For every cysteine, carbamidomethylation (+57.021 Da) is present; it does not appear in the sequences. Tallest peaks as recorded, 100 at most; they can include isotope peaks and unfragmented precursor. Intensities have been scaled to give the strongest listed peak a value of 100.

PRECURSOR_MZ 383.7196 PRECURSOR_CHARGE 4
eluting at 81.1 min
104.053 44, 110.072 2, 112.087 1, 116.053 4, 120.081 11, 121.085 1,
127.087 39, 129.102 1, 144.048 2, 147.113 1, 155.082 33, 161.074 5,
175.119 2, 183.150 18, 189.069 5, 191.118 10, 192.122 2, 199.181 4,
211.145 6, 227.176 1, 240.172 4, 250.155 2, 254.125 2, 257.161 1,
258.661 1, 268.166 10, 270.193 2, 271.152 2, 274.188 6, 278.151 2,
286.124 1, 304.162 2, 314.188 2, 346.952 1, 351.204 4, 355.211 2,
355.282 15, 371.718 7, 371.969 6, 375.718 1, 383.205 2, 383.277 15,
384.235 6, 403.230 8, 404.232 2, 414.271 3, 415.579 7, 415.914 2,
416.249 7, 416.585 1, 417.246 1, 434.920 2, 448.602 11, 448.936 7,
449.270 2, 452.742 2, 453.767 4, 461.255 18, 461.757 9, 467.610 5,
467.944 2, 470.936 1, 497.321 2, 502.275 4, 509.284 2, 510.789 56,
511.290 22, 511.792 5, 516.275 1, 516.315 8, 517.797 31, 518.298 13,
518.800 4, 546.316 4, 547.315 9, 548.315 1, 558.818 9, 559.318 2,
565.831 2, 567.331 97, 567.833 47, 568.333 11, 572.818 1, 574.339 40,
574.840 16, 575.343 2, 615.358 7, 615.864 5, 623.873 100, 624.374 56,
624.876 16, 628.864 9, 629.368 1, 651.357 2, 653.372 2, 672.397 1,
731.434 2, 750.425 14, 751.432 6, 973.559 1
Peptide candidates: {"MGPLINRPHLERV": "99%"}
Calculated mass: 1530.8453 Da; Mass error: +2.6 ppm; Explained intensity: 70%; Bond coverage: 11 of 12; Source protein: 4-trimethylaminobutyraldehyde dehydrogenase (ALDH9A1, P49189); Taxon: Homo sapiens; Neutral mass: 1530.849 Da
Peak identities:
ion	m/z
imm M	104.053
imm H	110.072
imm R-NH3	112.087
internal GP-CO	127.087
internal GP	155.082
a(2)	161.074
internal PL-CO	183.150
b(2)	189.069
internal LI-CO	199.181
internal PL	211.145
internal LI	227.176
y(2)-NH3	257.161
y(4) 2+	258.661
internal GPL	268.166
internal NR	271.152
y(2)	274.188
b(3)	286.124
y(6) 2+	375.718
internal INR	384.235
y(3)	403.230
y(3) M+1	404.232
y(10) 3+	416.249
y(10) 3+ M+1	416.585
y(11) 3+	448.602
y(11) 3+ M+1	448.936
y(11) 3+ M+2	449.270
y(7) 2+	453.767
y(12) 3+	467.610
y(12) 3+ M+1	467.944
internal LINR	497.321
y(8)-NH3 2+	502.275
y(8) 2+	510.789
precursor 3+	511.290
y(4)	516.315
y(9)-NH3 2+	558.818
y(9)-NH3 2+ M+1	559.318
y(9) 2+	567.331
y(9) 2+ M+1	567.833
y(9) 2+ M+2	568.333
y(10)-NH3 2+	615.358
y(10)-NH3 2+ M+1	615.864
y(10) 2+	623.873
y(10) 2+ M+1	624.374
y(10) 2+ M+2	624.876
y(5)	653.372
y(11) 2+	672.397
y(6)	750.425
y(6) M+1	751.432

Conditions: Species sampled: Homo sapiens. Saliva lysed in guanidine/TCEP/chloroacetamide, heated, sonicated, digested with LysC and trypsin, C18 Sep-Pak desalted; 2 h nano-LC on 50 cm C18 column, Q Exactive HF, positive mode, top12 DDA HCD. Sample conditions: material: stimulated saliva; extract: LysC and trypsin digest; method: nano-LC C18 reversed phase, Q Exactive HF, top12 DDA HCD. Fragmentation used: HCD.